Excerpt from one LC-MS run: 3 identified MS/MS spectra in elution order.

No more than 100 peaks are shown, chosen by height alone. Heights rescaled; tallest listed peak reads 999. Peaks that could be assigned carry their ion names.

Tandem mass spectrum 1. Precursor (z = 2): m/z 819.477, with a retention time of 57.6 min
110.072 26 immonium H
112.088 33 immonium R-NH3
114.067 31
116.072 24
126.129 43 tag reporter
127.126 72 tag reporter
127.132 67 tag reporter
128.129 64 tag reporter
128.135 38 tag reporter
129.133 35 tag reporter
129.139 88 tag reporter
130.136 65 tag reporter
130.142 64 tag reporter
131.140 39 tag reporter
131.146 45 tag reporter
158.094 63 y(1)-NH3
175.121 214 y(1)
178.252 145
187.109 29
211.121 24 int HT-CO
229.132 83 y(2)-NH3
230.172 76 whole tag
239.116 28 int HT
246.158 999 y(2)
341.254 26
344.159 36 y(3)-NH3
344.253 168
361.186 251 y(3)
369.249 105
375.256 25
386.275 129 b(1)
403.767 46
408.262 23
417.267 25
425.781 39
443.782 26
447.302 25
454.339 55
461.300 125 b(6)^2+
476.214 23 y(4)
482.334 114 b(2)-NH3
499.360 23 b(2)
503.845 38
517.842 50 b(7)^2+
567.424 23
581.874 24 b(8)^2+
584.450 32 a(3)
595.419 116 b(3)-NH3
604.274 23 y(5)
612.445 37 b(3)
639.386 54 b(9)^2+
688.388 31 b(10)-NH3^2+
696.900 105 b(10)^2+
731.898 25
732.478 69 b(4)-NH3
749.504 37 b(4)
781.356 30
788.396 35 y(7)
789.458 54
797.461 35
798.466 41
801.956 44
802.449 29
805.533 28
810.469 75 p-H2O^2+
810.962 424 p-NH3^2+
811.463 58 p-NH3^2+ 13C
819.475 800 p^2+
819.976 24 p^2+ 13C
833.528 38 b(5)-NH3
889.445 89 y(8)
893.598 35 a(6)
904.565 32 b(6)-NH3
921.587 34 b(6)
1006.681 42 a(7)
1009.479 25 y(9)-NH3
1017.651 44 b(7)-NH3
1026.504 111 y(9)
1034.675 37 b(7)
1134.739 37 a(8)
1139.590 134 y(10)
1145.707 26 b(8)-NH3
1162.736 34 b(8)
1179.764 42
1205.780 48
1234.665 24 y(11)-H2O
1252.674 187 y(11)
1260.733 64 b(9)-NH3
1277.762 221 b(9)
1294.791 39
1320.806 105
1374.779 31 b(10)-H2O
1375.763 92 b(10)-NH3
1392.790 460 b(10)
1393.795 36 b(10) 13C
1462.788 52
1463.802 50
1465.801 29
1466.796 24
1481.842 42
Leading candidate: (+229.16)-RIIHTALQDDAR, 99%
Modifications: a TMT 6/10/11-plex tag on the N-terminus | Bond coverage: 11 of 11 | Protein match: RNA-binding protein KhpB (khpB, B8G0L4) | Species: Desulfitobacterium hafniense | Observed mass: 1636.939 Da

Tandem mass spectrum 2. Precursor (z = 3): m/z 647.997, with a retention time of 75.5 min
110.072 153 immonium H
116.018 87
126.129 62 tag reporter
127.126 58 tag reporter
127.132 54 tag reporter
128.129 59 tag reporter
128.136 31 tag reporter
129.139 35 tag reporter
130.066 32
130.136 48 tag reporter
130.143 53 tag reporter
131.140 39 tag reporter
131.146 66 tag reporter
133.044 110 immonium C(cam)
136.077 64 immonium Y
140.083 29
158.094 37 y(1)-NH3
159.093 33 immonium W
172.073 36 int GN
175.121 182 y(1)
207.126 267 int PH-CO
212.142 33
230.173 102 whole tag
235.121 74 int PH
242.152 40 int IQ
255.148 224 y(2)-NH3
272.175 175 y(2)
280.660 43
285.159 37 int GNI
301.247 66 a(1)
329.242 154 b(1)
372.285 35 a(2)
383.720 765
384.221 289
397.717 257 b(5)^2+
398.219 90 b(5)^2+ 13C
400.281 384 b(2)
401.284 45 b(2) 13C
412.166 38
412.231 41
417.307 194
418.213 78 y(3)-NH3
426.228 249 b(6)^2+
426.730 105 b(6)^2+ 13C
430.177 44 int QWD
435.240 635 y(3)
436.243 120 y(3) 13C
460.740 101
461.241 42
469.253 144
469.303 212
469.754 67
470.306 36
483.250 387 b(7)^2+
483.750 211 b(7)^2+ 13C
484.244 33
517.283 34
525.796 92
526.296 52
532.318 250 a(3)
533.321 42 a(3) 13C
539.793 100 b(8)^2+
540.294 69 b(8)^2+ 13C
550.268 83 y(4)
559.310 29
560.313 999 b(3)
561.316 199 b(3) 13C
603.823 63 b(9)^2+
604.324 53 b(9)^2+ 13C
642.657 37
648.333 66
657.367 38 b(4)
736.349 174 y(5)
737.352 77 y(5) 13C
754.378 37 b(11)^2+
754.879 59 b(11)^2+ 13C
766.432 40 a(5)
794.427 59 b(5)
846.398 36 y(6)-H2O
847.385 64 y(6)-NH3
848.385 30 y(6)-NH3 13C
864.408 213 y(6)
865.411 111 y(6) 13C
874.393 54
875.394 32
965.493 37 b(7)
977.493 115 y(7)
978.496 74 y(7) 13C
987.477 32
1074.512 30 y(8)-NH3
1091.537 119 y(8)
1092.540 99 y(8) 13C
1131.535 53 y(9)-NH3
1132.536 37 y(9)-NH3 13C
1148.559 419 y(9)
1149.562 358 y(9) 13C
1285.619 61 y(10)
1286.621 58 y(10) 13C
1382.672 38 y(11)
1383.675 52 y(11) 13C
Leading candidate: (+229.16)-VAC(+57.02)PHGNIQWDYPR, 99%
Modifications: a TMT 6/10/11-plex tag on the N-terminus and carbamidomethylation on C3 | Bond coverage: 13 of 13 | Protein match: Ferredoxin-like protein (Dhaf_2773, B8FX78) | Species: Desulfitobacterium hafniense | Observed mass: 1940.969 Da

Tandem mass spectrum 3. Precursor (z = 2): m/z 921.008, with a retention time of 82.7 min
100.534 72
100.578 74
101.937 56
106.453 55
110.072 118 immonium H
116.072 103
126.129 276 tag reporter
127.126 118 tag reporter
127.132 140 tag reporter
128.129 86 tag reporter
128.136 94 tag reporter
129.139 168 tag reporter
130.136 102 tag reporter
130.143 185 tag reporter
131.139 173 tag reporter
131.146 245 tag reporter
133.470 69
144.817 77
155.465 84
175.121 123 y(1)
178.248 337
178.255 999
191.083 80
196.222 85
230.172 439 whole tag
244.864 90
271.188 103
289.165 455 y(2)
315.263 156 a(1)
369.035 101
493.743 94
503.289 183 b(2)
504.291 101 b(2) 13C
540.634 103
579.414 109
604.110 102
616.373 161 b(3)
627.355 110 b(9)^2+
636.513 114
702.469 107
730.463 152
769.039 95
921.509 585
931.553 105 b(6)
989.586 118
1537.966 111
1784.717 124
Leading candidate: (+229.16)-LC(+57.02)ILTTGHQALDNR, 90%
Modifications: a TMT 6/10/11-plex tag on the N-terminus and carbamidomethylation on C2 | Bond coverage: 6 of 13 | Protein match: Glycosyl transferase group 1 (Dhaf_4496, B8FWJ9) | Species: Desulfitobacterium hafniense | Observed mass: 1840.001 Da

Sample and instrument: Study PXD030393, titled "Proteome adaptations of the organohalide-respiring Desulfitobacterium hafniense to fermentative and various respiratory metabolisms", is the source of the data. The biological source of the sample is Desulfitobacterium hafniense DCB-2. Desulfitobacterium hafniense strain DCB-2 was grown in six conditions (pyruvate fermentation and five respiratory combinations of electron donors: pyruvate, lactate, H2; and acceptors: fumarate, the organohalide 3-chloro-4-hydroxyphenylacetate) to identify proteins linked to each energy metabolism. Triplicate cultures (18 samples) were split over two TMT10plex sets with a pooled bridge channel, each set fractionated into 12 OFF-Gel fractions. Recorded for this sample: strain: DCB-2; material: cells; extract: OFF-Gel peptide fraction; fraction: 09. The peptides result from digestion with trypsin. Fragmentation: HCD; instrument: Orbitrap Fusion Lumos.